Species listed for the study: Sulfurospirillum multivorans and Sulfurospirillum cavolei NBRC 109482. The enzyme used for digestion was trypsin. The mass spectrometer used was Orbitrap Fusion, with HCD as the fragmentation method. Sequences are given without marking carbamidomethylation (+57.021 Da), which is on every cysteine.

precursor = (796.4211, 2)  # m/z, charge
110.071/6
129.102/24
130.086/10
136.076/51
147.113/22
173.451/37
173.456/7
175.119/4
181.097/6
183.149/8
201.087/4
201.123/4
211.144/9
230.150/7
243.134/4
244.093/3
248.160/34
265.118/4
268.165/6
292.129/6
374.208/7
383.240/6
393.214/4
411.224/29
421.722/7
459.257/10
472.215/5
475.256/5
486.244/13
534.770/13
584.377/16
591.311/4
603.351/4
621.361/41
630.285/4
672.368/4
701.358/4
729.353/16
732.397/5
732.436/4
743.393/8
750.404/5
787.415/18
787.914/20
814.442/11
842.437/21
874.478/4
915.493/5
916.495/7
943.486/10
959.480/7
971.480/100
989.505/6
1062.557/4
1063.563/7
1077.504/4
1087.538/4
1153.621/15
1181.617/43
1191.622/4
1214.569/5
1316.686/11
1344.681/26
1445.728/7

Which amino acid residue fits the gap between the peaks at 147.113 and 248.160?
Gap of 101.047 observed, consistent with residue mass 101.048 for threonine (T).

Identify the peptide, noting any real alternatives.
RGEEASVIEPLYTK 0.99

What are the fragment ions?
971.480 [b9], 136.076 [imm. Y], 1181.617 [b11], 621.361 [y5], 248.160 [y2], 411.224 [y3], 1344.681 [b12], 129.102 [y1-H2O], 147.113 [y1], 842.437 [b8], 787.914 [precursor-NH3 2+], 787.415 [precursor-H2O 2+], 729.353 [b7], 1153.621 [a11], 486.244 [b9 2+], 534.770 [b10 2+], 1316.686 [a12], 814.442 [a8], 130.086 [y1-NH3], 943.486 [a9], 211.144 [internal PL], 183.149 [internal PL-CO], 374.208 [internal PLY], 1445.728 [b13], 421.722 [b8 2+], 230.150 [y2-H2O], 750.404 [y6], 475.256 [internal PLYT], 472.215 [b4], 732.397 [y6-H2O], 243.134 [internal IE], 591.311 [b11 2+], 603.351 [y5-H2O], 630.285 [b6], 201.087 [internal EA], 265.118 [internal YT], 393.214 [y3-H2O], 701.358 [a7]